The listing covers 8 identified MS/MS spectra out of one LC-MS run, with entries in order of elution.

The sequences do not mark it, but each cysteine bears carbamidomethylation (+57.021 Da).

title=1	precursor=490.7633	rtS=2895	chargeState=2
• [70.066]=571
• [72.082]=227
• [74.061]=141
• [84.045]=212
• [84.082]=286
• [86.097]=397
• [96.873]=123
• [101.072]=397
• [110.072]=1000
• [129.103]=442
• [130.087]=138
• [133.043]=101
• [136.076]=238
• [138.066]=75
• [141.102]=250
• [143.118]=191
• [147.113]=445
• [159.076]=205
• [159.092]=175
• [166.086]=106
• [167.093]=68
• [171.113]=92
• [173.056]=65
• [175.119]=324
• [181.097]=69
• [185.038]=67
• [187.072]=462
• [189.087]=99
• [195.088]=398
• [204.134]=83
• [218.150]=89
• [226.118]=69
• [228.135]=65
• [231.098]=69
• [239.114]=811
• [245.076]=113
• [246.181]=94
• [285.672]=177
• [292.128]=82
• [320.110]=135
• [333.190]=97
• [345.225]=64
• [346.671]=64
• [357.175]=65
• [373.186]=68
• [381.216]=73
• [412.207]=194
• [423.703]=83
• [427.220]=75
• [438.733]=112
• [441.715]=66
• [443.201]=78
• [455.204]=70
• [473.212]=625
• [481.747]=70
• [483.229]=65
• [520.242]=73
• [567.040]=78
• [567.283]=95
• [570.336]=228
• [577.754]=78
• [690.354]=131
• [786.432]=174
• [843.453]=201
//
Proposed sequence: HGPEIASAAK
Posterior probability: 99%
Competing matches: none found
Ion assignments: 147.113 is y1, 218.150 is y2, 786.432 is y8, 843.453 is y9, 195.088 is b2, 346.671 is b7^2+, 129.103 is y1-H2O, 130.087 is y1-NH3, 373.186 is b8-H2O^2+, 167.093 is a2, 70.066 is imm P, 84.045 is imm E-H2O, 84.082 is imm K-NH3, 86.097 is imm L/I, 110.072 is imm H

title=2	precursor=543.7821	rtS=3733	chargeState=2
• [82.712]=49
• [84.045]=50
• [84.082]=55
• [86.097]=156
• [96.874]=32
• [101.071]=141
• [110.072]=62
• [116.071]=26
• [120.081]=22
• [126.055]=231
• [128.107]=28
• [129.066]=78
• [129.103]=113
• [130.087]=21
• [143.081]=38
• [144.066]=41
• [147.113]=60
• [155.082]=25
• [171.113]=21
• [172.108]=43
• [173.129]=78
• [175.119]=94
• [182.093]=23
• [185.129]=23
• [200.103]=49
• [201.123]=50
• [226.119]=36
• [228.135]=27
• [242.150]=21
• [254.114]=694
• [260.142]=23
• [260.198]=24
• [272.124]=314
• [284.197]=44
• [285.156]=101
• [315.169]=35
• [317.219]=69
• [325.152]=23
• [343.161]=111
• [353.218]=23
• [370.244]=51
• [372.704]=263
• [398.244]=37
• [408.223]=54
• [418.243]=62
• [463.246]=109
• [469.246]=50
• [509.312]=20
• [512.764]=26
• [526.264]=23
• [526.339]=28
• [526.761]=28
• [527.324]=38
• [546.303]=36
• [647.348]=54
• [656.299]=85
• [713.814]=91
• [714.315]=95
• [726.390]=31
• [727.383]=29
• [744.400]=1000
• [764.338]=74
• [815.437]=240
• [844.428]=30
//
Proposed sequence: [+42.0106]-TQAPTQSGVR
Posterior probability: 99%
Competing matches: none found
Ion assignments: 175.119 is y1, 418.243 is y4, 546.303 is y5, 647.348 is y6, 744.400 is y7, 372.704 is y7^2+, 815.437 is y8, 408.223 is y8^2+, 144.066 is b1, 272.124 is b2, 343.161 is b3, 726.390 is y7-H2O, 463.246 is y9-H2O^2+, 254.114 is b2-H2O, 325.152 is b3-H2O, 116.071 is a1, 315.169 is a3, 172.108 is int QA-CO, 200.103 is int QA, 84.045 is imm Q-NH3, 101.071 is imm Q

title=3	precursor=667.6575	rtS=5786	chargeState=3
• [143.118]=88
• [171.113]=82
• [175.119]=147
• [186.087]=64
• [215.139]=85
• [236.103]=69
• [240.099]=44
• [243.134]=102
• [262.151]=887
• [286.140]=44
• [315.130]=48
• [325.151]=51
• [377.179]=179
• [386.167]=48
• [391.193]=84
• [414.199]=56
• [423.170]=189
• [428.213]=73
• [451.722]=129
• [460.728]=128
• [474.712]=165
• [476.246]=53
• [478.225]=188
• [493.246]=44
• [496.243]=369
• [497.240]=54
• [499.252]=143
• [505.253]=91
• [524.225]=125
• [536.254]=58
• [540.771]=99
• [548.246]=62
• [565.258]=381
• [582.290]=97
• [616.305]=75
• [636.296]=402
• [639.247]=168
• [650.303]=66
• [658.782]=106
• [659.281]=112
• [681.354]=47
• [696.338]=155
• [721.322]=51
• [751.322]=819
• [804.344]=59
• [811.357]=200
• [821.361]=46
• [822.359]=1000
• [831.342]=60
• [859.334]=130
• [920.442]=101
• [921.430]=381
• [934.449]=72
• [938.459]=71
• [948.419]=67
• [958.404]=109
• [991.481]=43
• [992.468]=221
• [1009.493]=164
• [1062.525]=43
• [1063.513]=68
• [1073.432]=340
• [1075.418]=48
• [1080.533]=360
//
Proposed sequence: LEGQAPAPSSAAVADASSSER
Posterior probability: 99%
Competing matches: none found
Ion assignments: 175.119 is y1, 391.193 is y3, 478.225 is y4, 565.258 is y5, 636.296 is y6, 751.322 is y7, 822.359 is y8, 921.430 is y9, 992.468 is y10, 243.134 is b2, 428.213 is b4, 499.252 is b5, 938.459 is b10, 1009.493 is b11, 1080.533 is b12, 804.344 is y8-H2O, 920.442 is b10-H2O, 991.481 is b11-H2O, 1062.525 is b12-H2O, 215.139 is a2, 143.118 is int AV-CO, 171.113 is int AV, 186.087 is int GQ, 286.140 is int VAD, 315.130 is int EGQ, 386.167 is int EGQA, 414.199 is int PSSAA

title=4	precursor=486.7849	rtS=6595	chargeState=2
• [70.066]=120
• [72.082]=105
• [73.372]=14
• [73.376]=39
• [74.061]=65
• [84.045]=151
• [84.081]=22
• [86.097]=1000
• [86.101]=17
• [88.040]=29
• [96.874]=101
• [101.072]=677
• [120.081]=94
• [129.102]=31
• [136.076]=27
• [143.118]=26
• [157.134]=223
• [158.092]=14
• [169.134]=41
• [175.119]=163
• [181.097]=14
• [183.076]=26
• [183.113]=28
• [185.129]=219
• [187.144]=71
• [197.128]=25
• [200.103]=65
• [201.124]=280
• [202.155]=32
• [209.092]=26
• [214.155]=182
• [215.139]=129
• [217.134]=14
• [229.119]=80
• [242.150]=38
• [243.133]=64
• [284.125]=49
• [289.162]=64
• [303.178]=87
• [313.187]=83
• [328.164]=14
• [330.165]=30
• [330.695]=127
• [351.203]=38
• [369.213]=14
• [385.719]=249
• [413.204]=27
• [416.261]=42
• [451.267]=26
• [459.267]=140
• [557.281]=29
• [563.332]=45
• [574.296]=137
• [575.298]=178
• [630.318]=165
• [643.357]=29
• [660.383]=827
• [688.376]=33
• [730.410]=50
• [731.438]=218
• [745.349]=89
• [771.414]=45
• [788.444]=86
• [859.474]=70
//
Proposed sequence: LAQPFLQR
Posterior probability: 99%
Competing matches: none found
Ion assignments: 175.119 is y1, 303.178 is y2, 416.261 is y3, 563.332 is y4, 660.383 is y5, 330.695 is y5^2+, 788.444 is y6, 859.474 is y7, 185.129 is b2, 313.187 is b3, 158.092 is y1-NH3, 643.357 is y5-NH3, 771.414 is y6-NH3, 157.134 is a2, 200.103 is int AQ, 214.155 is int LQ-CO, 242.150 is int LQ, 70.066 is imm P, 84.045 is imm Q-NH3, 86.097 is imm L/I, 101.072 is imm Q, 120.081 is imm F

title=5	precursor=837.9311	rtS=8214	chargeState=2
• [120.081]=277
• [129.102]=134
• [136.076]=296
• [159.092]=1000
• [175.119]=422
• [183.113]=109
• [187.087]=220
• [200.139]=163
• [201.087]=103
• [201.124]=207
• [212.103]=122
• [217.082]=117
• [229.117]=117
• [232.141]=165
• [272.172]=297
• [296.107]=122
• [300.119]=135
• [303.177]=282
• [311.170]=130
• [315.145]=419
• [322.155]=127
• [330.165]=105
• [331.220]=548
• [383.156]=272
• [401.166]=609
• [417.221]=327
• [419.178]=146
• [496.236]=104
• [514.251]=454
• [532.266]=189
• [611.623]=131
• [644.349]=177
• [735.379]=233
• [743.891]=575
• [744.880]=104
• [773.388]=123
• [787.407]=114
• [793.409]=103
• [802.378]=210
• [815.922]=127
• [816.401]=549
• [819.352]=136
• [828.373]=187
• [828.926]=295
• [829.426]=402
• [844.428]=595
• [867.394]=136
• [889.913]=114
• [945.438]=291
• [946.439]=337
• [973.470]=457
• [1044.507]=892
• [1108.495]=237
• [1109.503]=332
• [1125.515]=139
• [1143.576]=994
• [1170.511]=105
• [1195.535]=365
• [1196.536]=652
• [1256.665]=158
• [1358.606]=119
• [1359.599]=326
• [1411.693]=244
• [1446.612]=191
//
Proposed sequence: STPNVINFVGAEDRR
Posterior probability: 90%
Competing matches: none found
Ion assignments: 175.119 is y1, 331.220 is y2, 532.266 is y9^2+, 743.891 is y13^2+, 735.379 is y13-NH3^2+, 383.156 is b4-NH3, 828.926 is precursor-H2O^2+, 829.426 is precursor-NH3^2+, 120.081 is imm F
Further peaks fit a co-eluting peptide: GAWYSYEGDNIGQGR [z=2] - 232.141 is y2, 315.145 is b3, 417.221 is y4, 644.349 is y6, 816.401 is y8, 945.438 is y9, 1108.495 is y10, 1195.535 is y11, 1358.606 is y12

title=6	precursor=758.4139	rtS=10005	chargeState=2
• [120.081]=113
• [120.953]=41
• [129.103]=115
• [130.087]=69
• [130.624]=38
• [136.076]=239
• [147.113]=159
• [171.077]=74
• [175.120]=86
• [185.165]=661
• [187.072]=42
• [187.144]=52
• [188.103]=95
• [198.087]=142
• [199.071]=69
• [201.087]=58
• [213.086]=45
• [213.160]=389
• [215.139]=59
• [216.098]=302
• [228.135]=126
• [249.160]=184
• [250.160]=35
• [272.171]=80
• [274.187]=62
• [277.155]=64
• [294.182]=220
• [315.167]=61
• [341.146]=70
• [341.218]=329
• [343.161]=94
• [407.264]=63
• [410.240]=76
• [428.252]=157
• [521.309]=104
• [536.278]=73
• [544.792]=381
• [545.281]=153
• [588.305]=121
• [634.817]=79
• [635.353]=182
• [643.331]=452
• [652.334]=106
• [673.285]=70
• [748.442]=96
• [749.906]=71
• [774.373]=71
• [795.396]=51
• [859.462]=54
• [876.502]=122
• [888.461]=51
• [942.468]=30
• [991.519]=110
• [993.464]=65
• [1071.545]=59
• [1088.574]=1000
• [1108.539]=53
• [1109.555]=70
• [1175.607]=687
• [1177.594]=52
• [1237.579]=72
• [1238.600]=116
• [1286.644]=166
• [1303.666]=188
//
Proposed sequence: LVQSPDQLNNLFK
Posterior probability: 99%
Competing matches: none found
Ion assignments: 147.113 is y1, 294.182 is y2, 407.264 is y3, 521.309 is y4, 635.353 is y5, 748.442 is y6, 876.502 is y7, 991.519 is y8, 1088.574 is y9, 544.792 is y9^2+, 1175.607 is y10, 588.305 is y10^2+, 1303.666 is y11, 652.334 is y11^2+, 213.160 is b2, 341.218 is b3, 428.252 is b4, 1109.555 is b10, 129.103 is y1-H2O, 130.087 is y1-NH3, 277.155 is y2-NH3, 859.462 is y7-NH3, 1071.545 is y9-NH3, 536.278 is y9-NH3^2+, 1286.644 is y11-NH3, 643.331 is y11-H2O^2+, 410.240 is b4-H2O, 185.165 is a2, 749.906 is precursor-NH3^2+, 188.103 is int QS-CO, 198.087 is int QS-H2O, 213.086 is int PD, 216.098 is int QS, 228.135 is int VQ, 315.167 is int VQS, 341.146 is int PDQ, 120.081 is imm F

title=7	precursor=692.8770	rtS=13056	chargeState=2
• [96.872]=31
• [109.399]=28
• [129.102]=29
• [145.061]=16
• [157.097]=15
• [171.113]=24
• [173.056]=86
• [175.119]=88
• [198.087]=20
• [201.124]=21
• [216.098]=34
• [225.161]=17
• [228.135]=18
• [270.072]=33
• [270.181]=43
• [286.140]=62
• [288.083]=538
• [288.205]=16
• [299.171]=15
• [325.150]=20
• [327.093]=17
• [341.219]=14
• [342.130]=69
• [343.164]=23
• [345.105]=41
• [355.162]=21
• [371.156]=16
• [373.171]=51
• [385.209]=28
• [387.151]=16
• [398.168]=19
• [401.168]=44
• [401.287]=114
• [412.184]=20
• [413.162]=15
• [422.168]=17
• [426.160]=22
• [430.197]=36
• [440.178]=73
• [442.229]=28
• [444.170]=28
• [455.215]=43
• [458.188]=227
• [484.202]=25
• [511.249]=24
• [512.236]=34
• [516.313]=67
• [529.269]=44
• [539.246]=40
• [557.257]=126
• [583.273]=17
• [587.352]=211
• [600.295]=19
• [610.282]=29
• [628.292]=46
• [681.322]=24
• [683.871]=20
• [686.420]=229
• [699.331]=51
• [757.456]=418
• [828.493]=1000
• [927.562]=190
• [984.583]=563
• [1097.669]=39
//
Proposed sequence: DGDLGVAAVADLLR
Posterior probability: 99%
Competing matches: none found
Ion assignments: 175.119 is y1, 288.205 is y2, 401.287 is y3, 516.313 is y4, 587.352 is y5, 686.420 is y6, 757.456 is y7, 828.493 is y8, 927.562 is y9, 984.583 is y10, 1097.669 is y11, 173.056 is b2, 288.083 is b3, 401.168 is b4, 458.188 is b5, 557.257 is b6, 628.292 is b7, 699.331 is b8, 270.072 is b3-H2O, 440.178 is b5-H2O, 539.246 is b6-H2O, 610.282 is b7-H2O, 681.322 is b8-H2O, 145.061 is a2, 373.171 is a4, 430.197 is a5, 600.295 is a7, 683.871 is precursor-H2O^2+, 129.102 is int GV-CO, 157.097 is int GV, 171.113 is int LG, 228.135 is int GVA, 270.181 is int LGV, 286.140 is int GDL, 299.171 is int GVAA, 341.219 is int LGVA, 343.164 is int GDLG, 385.209 is int DLGV

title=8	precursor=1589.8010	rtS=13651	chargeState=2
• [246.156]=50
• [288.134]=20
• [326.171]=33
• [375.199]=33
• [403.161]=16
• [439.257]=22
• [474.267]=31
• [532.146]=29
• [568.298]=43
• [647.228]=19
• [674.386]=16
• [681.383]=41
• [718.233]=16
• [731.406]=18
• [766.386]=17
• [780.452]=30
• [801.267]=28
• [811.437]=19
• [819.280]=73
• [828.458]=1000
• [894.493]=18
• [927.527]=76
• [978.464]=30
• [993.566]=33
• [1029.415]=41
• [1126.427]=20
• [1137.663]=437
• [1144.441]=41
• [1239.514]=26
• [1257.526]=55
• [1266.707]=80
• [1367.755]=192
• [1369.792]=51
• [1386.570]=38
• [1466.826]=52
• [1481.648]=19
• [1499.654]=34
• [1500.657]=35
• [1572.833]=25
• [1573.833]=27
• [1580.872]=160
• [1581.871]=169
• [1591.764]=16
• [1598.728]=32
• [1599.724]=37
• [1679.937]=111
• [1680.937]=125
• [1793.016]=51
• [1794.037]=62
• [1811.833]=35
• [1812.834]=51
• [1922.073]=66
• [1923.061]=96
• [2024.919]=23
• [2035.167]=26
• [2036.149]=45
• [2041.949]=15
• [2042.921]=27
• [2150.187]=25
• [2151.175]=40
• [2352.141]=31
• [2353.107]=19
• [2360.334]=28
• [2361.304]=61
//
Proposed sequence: TWDEDGDPLDIEIVNVTEPLVPGSIVEAR
Posterior probability: 99%
Competing matches: none found
Ion assignments: 246.156 is y2, 375.199 is y3, 474.267 is y4, 674.386 is y6, 731.406 is y7, 828.458 is y8, 927.527 is y9, 1137.663 is y11, 1266.707 is y12, 1367.755 is y13, 1466.826 is y14, 1580.872 is y15, 1679.937 is y16, 1793.016 is y17, 1922.073 is y18, 2150.187 is y20, 288.134 is b2, 403.161 is b3, 647.228 is b5, 819.280 is b7, 1029.415 is b9, 1144.441 is b10, 1257.526 is b11, 1386.570 is b12, 1499.654 is b13, 1598.728 is b14, 1811.833 is b16, 811.437 is y8-NH3, 801.267 is b7-H2O, 1126.427 is b10-H2O, 1239.514 is b11-H2O, 1481.648 is b13-H2O, 326.171 is int DPL, 439.257 is int PLDI, 568.298 is int PLDIE, 681.383 is int PLDIEI, 1500.657 is b13 isotope, 1581.871 is y15 isotope, 1599.724 is b14 isotope, 1680.937 is y16 isotope, 1812.834 is b16 isotope, 1923.061 is y18 isotope, 2151.175 is y20 isotope

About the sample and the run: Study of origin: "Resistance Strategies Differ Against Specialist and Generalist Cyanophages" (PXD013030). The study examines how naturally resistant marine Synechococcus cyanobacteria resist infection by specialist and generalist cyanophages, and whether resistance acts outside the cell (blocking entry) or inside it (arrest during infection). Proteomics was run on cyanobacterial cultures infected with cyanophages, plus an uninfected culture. Recorded for this sample: organism: Synechococcus; treatment: cyanophage infection. The peptides come from proteins digested with trypsin. Setup: Q Exactive, HCD.